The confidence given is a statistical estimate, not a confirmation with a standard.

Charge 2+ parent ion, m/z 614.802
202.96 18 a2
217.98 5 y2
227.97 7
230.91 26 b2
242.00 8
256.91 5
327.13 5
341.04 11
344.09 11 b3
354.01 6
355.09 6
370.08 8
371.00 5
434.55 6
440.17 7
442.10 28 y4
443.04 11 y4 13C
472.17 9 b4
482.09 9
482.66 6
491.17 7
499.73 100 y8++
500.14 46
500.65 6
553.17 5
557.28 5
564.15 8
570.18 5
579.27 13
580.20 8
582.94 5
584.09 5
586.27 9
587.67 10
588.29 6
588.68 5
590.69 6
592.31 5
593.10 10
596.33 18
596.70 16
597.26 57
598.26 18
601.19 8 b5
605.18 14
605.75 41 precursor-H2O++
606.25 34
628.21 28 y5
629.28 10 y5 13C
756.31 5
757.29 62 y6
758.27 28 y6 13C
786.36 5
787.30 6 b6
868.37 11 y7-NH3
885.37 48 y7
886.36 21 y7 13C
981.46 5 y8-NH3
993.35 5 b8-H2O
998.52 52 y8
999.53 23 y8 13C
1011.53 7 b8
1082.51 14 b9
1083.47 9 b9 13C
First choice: TELQEWSHAK (very high)
Mods: none; Calculated mass: 1227.5884 Da; Cleavages seen: 7 of 9

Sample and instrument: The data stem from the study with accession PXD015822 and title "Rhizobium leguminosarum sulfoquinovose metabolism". Biological source: Rhizobium cf. leguminosarum. Sample details: material: whole cell lysate; treatment: sulfoquinovose. Cleaved with trypsin. Recorded with CID fragmentation (instrument: LTQ Orbitrap Elite). Fragments were measured at unit resolution, so match them within 0.5 m/z.